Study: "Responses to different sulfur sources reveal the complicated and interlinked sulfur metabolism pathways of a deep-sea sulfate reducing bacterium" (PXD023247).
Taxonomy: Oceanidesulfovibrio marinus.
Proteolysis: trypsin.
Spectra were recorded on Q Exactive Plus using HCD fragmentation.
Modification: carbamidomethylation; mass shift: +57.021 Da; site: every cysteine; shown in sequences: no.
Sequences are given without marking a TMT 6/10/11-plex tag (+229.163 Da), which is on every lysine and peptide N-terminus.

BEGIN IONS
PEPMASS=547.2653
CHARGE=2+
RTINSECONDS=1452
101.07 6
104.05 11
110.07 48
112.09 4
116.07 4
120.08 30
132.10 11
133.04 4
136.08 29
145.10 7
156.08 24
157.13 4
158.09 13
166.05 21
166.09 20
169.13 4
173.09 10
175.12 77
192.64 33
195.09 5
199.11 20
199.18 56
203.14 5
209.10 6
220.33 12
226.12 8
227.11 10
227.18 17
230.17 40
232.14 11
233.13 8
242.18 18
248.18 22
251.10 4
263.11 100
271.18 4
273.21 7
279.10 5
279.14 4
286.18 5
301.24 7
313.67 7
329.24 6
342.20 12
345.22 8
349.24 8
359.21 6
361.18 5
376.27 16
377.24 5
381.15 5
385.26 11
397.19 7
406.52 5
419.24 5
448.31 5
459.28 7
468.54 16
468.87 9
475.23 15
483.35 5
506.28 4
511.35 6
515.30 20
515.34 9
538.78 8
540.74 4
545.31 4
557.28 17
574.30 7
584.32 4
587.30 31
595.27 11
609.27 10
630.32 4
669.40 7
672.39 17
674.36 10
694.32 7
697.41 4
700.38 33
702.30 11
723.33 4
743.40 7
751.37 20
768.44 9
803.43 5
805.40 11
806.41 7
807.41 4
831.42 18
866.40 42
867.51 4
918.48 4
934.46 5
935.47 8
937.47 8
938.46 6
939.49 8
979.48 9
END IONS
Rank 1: ENNIMPM[Oxidation], 98%
Molecular formula: C42[13C]4H77N10[15N]O15S2
Monoisotopic mass: 1092.5147 Da
Bond coverage: 5 of 6
Measured neutral mass: 1092.516 Da
Specificity: one end was not made by the enzyme
Identified fragments: 166.05 (y1); 263.11 (y2); 359.21 (b1); 587.30 (b3); 700.38 (b4); 831.42 (b5); 199.11 (y2-CH4SO); 557.28 (y5-CH4SO); 672.39 (a4); 803.43 (a5); 104.05 (immonium M); 230.17 (whole tag)